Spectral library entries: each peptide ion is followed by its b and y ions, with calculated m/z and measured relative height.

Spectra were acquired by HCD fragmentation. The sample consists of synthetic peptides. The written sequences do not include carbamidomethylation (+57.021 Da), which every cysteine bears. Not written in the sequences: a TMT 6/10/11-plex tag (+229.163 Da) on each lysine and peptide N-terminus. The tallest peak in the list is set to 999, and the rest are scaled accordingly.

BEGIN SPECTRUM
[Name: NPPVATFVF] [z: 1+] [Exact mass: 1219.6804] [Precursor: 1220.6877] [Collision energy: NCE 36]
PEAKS
265.155  10 y2
344.213  999 b1
441.266  360 b2
538.319  50 b3
637.387  240 b4
708.424  200 b5
780.429  10 y7
809.472  150 b6
877.482  240 y8
956.540  80 b7
1055.609  20 b8
END SPECTRUM

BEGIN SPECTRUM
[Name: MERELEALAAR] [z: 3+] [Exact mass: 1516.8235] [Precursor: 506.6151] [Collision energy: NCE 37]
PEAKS
175.119  999 y1
215.642  40 y4²⁺
246.156  120 y2
317.193  410 y3
323.681  330 b3²⁺
361.211  170 b1
388.202  190 b4²⁺
430.277  360 y4
436.745  20 y8²⁺
444.744  70 b5²⁺
490.253  320 b2
501.314  919 y5
509.265  519 b6²⁺
514.796  220 y9²⁺
544.784  759 b7²⁺
579.317  90 y10²⁺
601.326  909 b8²⁺
630.357  689 y6
636.845  839 b9²⁺
672.363  440 b10²⁺
743.441  350 y7
872.484  340 y8
1017.524  40 b6
1088.561  100 b7
1201.645  40 b8
1272.682  30 b9
END SPECTRUM

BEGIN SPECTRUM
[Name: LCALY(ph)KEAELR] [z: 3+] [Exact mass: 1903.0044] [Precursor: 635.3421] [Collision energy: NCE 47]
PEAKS
175.119  999 y1
288.203  939 y2
343.254  380 b1
417.246  80 y3
487.795  20 y6²⁺
488.283  260 y4
503.285  320 b2
574.322  390 b3
617.325  70 y5
644.350  40 b6²⁺
687.406  300 b4
708.872  100 b7²⁺
744.390  20 b8²⁺
781.386  20 y10²⁺
808.912  20 b9²⁺
930.436  60 b5
END SPECTRUM

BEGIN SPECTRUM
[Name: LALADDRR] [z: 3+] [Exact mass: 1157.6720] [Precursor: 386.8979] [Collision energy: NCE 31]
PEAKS
166.114  360 y2²⁺
175.119  140 y1
223.627  999 y3²⁺
281.141  30 y4²⁺
316.659  20 y5²⁺
331.220  40 y2
343.254  110 b1
373.201  10 y6²⁺
408.720  50 y7²⁺
414.291  250 b2
446.247  10 y3
492.787  20 b7²⁺
527.375  140 b3
598.413  50 b4
713.440  260 b5
828.466  60 b6
END SPECTRUM